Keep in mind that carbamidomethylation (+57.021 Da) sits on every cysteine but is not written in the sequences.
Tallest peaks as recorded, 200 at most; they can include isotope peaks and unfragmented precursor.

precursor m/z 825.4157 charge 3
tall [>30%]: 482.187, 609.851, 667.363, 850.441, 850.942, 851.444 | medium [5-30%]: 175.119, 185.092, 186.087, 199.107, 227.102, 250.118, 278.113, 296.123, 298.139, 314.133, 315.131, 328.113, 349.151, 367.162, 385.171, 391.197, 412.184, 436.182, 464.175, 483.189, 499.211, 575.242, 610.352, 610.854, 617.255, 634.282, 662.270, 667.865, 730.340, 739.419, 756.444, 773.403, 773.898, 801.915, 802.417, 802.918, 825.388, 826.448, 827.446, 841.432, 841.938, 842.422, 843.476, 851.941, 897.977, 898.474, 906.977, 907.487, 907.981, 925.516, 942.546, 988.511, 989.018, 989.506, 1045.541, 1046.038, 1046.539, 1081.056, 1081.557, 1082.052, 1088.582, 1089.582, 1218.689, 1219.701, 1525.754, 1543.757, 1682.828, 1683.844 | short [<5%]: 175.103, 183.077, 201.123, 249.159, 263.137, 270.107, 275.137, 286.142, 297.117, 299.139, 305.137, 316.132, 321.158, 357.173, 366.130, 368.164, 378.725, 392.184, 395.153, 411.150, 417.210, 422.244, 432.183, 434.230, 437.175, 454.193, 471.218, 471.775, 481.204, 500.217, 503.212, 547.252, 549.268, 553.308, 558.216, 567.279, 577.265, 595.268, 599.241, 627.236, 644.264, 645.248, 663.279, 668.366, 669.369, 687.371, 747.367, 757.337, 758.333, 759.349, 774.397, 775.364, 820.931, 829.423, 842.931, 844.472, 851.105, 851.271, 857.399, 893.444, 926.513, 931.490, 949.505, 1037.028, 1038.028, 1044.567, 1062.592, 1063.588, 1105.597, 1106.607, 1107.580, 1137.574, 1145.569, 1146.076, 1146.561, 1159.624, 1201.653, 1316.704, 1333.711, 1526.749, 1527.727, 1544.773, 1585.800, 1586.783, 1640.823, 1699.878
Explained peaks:
175.12	y1 +R
756.44	y6
378.73	y6^2
843.48	y7 +S
422.24	y7^2
942.55	y8 +V
471.78	y8^2
1105.60	y9 +Y
553.31	y9^2
1218.69	y10 +I
609.85	y10^2
1333.71	y11 +D
667.36	y11^2
773.40	y13^2 +PD
801.92	y14^2 +G
1699.88	y15 +P
850.44	y15^2
906.98	y16^2 +L
988.51	y17^2 +Y
1045.54	y18^2 +N
1081.06	y19^2 +A
1145.57	y20^2 +E
185.09	b2 +SP
314.13	b3 +E
385.17	b4 +A
499.21	b5 +N
662.27	b6 +Y
775.36	b7 +L
739.42	y6-NH3
925.52	y8-NH3
1088.58	y9-NH3
1201.65	y10-NH3
1316.70	y11-NH3
1585.80	y14-NH3
1682.83	y15-NH3
841.43	y15-H2O^2
841.94	y15-NH3^2
897.98	y16-H2O^2
1037.03	y18-NH3^2
296.12	b3-H2O
367.16	b4-H2O
481.20	b5-H2O
482.19	b5-NH3
644.26	b6-H2O
645.25	b6-NH3
758.33	b7-NH3
286.14	a3
471.22	a5
634.28	a6
747.37	a7
186.09	int(AN)
199.11	int(PE-CO)
227.10	int(PE)
250.12	int(NY-CO)
263.14	int(YV)
270.11	int(GPD)
278.11	int(NY)
297.12	int(EAN-H2O)
298.14	int(PEA)
315.13	int(EAN)
328.11	int(PDD)
349.15	int(ANY)
391.20	int(NYL)
412.18	int(PEAN)
575.24	int(PEANY)
595.27	int(PGPDDI)
316.13	int(EAN)+i
368.16	b4-H2O+i
483.19	b5-NH3+i
500.22	b5+i
610.35	y10^2+i
610.85	y10^2+2i
663.28	b6+i
667.87	y11^2+i
668.37	y11^2+2i
773.90	y13^2+i
774.40	y13^2+2i
802.42	y14^2+i
802.92	y14^2+2i
850.94	y15^2+i
851.44	y15^2+2i
851.94	y15^2+3i
898.47	y16-H2O^2+i
926.51	y8-NH3+i
989.02	y17^2+i
1046.04	y18^2+i
1046.54	y18^2+2i
1081.56	y19^2+i
1082.05	y19^2+2i
1089.58	y9-NH3+i
1106.61	y9+i
1146.08	y20^2+i
1219.70	y10+i
1683.84	y15-NH3+i
Ranking:
#1 SPEANYLPGPDDIYVSPSQIRR (0.99)
Mods: none
Calculated mass: 2473.2238 Da
Precursor mass error: +0.6 ppm
Explained intensity: 80%
Cleavages seen: 15 of 21
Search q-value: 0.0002
Protein: Transcription termination factor Rho (rho, N0BBI6)
Residues: 67-88
Order not fixed by the main ion series: S1-P2, P10-D11, P17-R21

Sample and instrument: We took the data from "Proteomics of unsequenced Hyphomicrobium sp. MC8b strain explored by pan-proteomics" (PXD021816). organism=Hyphomicrobium sp. MC8b. The sample: strain: MC8b; material: cells; medium: mineral minimal medium; time: exponential phase; genome: PRJEB40967. Proteolytic enzyme: trypsin. Measurements were performed with Q Exactive HF as the instrument.